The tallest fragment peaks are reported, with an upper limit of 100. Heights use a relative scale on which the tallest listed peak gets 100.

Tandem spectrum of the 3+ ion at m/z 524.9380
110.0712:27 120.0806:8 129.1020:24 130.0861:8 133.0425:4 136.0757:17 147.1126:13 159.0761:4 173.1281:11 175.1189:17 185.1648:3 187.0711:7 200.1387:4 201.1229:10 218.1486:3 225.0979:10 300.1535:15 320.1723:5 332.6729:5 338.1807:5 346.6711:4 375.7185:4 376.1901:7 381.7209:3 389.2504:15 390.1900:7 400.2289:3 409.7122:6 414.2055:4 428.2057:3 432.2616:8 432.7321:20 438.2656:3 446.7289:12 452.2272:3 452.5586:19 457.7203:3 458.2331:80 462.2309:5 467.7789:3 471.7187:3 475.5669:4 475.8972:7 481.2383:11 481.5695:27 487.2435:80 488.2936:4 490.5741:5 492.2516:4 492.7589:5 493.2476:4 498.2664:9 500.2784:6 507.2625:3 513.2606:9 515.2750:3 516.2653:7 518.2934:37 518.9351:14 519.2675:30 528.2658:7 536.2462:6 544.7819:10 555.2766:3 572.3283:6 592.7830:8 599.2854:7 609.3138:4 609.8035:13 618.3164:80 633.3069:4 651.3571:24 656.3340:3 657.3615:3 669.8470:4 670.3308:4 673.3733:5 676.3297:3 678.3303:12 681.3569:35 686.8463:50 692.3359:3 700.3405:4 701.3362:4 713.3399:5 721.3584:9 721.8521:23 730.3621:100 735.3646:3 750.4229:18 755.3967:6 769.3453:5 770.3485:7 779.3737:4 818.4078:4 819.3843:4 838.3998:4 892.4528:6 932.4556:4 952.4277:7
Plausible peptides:
1. ISHFRNHYELTR	0.99
Mods: none
Calculated mass: 1571.7957 Da
Error: -2.2 ppm
Measured neutral mass: 1571.792 Da
Identified fragments:
- 110.0712: immonium H
- 120.0806: immonium F
- 136.0757: immonium Y
- 173.1281: a2
- 175.1189: y1
- 201.1229: b2
- 225.0979: internal SH
- 320.1723: b3-H2O
- 338.1807: b3
- 389.2504: y3
- 409.7122: y6++
- 446.7289: b7++
- 458.2331: y10+++
- 487.2435: y11+++
- 500.2784: y4-H2O
- 518.2934: y4
- 518.9351: parent-H2O+++
- 519.2675: parent-NH3+++
- 528.2658: b8++
- 544.7819: y8++
- 555.2766: internal HFRN
- 592.7830: b9++
- 609.3138: y9-H2O++
- 609.8035: y9-NH3++
- 618.3164: y9++
- 678.3303: y10-NH3++
- 681.3569: y5
- 686.8463: y10++
- 721.3584: y11-H2O++
- 721.8521: y11-NH3++
- 730.3621: y11++
- 755.3967: b6
- 818.4078: y6
- 892.4528: b7
- 932.4556: y7

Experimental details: Which fragmentation method? HCD. The peptides are synthetic standards.